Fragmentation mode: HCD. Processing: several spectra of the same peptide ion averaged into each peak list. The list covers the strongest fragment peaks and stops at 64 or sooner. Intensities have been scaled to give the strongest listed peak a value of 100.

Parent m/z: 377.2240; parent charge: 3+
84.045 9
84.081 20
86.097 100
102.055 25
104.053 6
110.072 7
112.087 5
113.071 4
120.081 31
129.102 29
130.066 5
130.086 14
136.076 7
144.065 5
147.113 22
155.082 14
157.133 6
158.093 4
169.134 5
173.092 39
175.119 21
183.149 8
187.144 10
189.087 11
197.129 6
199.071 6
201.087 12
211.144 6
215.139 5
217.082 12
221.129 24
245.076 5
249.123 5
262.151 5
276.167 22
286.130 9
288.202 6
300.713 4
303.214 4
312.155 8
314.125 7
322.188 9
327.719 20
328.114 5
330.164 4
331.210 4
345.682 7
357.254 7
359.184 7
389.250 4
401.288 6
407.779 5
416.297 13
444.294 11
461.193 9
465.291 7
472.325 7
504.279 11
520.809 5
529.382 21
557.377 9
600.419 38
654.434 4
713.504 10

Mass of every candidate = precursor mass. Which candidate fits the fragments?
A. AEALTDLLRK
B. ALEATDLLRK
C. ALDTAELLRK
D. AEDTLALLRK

It's D: AEDTLALLRK. Counting the matched b and y ions gives 6 for A, 4 for B, 4 for C and 11 for D.

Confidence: 0.99
Annotated peaks:
147.113  y1+ +K
303.214  y2+ +R
416.297  y3+ +L
529.382  y4+ +L
600.419  y5+ +A
300.713  y5++
713.504  y6+ +L
357.254  y6++
407.779  y7++ +T
465.291  y8++ +D
201.087  b2+ +AE
129.102  y1-H2O+
130.086  y1-NH3+
520.809  y9-H2O++
173.092  a2+
312.155  int. DTL-H2O
330.164  int. DTL
84.045  imm(E-H2O)
84.081  imm(K-NH3)
86.097  imm(L/I)
102.055  imm(E)
112.087  imm(R-NH3)